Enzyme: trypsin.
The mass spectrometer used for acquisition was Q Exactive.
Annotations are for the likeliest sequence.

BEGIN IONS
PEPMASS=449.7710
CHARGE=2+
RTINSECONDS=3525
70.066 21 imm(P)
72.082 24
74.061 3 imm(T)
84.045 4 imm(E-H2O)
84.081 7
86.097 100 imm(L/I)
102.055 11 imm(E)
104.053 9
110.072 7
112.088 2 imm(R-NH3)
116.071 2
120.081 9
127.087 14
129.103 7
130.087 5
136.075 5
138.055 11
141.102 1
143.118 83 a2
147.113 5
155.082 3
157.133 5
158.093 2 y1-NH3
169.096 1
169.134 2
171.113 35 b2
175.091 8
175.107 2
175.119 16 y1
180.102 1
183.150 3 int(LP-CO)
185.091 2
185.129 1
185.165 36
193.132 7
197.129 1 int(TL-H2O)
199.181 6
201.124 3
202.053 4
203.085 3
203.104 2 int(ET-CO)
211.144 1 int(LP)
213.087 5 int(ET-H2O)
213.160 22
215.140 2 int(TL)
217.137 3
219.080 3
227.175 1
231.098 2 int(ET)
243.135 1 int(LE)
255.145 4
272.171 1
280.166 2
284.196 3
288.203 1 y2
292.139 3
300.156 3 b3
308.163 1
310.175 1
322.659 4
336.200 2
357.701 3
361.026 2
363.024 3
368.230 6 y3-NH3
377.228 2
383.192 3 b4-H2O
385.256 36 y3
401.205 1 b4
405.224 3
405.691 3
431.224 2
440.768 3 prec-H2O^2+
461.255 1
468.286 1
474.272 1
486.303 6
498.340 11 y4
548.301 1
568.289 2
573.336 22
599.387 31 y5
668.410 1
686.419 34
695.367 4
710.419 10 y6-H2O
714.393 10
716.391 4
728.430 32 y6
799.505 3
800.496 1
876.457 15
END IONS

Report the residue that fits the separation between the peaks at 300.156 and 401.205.
They sit 101.049 apart, and that matches threonine (T) (residue mass 101.048).

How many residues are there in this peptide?
8 residues in total.

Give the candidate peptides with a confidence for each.
GLETLPLR
Probability: 99%